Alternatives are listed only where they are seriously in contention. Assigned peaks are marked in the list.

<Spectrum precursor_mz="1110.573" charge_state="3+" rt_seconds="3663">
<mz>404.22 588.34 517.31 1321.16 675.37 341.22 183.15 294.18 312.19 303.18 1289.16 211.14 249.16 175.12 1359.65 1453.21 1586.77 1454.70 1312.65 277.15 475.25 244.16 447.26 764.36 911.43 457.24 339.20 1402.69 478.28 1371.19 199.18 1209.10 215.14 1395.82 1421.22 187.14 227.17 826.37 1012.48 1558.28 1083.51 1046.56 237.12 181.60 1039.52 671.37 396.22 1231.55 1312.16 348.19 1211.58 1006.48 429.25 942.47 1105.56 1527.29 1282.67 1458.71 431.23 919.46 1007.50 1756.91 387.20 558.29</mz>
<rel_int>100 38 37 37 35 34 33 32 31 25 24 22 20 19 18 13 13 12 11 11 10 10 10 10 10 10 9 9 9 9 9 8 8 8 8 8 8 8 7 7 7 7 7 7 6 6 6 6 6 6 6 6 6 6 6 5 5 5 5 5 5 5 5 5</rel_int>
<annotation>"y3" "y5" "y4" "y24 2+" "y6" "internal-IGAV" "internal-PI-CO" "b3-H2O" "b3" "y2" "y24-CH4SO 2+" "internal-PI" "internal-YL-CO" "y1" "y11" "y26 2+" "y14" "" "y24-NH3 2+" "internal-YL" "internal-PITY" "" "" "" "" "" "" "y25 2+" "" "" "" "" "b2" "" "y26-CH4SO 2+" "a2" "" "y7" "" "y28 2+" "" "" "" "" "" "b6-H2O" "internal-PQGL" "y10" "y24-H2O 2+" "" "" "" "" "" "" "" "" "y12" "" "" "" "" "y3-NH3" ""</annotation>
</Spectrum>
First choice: LTPITYPQGLAM[Oxidation]AKEIGAVKYLEC[Trioxidation]SALTQR, 85%
Mods: oxidation on M12 and trioxidation on C24
Elemental formula: C146H241N37O47S2
Calculated mass: 3328.7047 Da
Cleavages seen: 16 of 29
Protein: Ras-related C3 botulinum toxin substrate 1 (Rac1, P63001)
Residues: 134-163
Species: Mus musculus
Order taken from the database: L1-T2, P7-I16, G17-A18, Y21-E23

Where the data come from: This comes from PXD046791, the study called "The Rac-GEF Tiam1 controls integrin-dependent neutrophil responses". The material is from Mus musculus. Experimental condition: material: neutrophils; treatment: fMLP; bait GST-Rac1-G15A; extract: GST-Rac1-G15A pull-down, high-pH reversed-phase fractions. The peptides result from digestion with trypsin. Fragmentation: HCD; instrument: Orbitrap Fusion Lumos.